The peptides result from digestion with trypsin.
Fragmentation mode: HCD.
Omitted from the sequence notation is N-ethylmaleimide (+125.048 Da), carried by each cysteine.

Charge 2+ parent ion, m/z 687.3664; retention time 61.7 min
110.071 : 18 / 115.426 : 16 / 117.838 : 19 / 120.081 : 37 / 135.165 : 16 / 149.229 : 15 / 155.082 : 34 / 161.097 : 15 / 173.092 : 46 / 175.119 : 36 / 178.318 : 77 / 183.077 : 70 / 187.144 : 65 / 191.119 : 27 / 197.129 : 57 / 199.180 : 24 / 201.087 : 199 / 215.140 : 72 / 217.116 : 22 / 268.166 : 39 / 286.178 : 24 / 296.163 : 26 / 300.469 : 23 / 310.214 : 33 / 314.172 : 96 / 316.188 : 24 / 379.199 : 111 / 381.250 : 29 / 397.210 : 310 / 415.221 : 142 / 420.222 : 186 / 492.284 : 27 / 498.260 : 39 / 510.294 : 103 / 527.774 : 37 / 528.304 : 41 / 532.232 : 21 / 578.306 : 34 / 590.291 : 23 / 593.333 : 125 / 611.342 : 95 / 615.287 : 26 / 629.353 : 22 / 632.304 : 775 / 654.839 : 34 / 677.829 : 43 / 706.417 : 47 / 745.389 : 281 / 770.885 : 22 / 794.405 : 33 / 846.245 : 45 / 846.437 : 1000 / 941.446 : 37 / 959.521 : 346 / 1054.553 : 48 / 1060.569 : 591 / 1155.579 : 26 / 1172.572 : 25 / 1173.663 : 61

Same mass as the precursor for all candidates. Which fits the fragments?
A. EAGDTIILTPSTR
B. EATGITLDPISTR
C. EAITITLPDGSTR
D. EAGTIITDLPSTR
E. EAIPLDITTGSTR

The answer is C.

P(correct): 99%
Assigned peaks:
y8: 846.437
y6: 632.304
y10: 1060.569
y9: 959.521
b4-H2O: 397.210
y7: 745.389
b2: 201.087
y4: 420.222
b4: 415.221
b5-H2O: 510.294
b3: 314.172
b6-H2O: 611.342
internal IT: 215.140
b2-H2O: 183.077
internal IT-CO: 187.144
y11: 1173.663
internal IT-H2O: 197.129
a2: 173.092
b5: 528.304
y1: 175.119
b3-H2O: 296.163
internal TIT: 316.188
a3: 286.178
b6: 629.353